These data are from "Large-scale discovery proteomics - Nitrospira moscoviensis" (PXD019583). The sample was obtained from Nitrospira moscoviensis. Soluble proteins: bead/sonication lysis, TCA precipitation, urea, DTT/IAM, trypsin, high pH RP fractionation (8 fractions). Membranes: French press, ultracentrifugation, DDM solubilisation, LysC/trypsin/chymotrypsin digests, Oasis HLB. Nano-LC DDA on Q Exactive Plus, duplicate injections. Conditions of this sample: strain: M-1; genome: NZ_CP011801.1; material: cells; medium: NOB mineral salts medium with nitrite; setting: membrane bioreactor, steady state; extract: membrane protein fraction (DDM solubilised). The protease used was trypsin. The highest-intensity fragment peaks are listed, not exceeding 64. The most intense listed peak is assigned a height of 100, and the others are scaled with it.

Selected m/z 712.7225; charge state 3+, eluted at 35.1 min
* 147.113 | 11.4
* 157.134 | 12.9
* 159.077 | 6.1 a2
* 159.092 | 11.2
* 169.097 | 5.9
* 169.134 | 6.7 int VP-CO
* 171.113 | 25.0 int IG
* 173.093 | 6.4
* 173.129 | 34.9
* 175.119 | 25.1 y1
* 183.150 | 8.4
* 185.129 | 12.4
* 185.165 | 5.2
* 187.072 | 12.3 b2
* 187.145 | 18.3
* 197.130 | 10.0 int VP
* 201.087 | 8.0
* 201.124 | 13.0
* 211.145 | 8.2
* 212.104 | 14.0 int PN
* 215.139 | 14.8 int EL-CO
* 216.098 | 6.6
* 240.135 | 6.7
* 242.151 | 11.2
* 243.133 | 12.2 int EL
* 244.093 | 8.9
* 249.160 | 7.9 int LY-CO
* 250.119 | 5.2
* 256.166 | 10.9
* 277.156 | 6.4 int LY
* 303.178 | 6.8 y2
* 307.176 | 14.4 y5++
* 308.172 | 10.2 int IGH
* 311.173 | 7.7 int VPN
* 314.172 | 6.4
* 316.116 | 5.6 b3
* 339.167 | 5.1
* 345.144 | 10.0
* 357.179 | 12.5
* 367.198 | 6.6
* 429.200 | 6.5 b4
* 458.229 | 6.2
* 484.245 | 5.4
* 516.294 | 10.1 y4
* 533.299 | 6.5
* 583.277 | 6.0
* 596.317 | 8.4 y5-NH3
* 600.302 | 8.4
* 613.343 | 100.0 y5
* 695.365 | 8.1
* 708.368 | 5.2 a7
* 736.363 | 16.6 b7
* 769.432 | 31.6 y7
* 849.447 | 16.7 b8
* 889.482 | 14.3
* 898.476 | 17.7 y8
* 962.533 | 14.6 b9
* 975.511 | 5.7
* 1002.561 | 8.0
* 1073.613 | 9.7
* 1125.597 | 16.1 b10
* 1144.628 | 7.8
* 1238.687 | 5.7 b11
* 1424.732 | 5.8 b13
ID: ADELIGHILYLEGVPNVQR
P(correct): 99%
Modifications: none
Elemental formula: C96H154N26O29
Error: +3.8 ppm
Source protein: Bacterioferritin (bfrB, A0A0K2G8K8)
Residues: 55-73
Taxon: Nitrospira moscoviensis
Neutral mass: 2135.146 Da
Specificity: one end was not made by the enzyme
Residues whose order the peaks leave open: A1-D2, I5-H7, N16-V17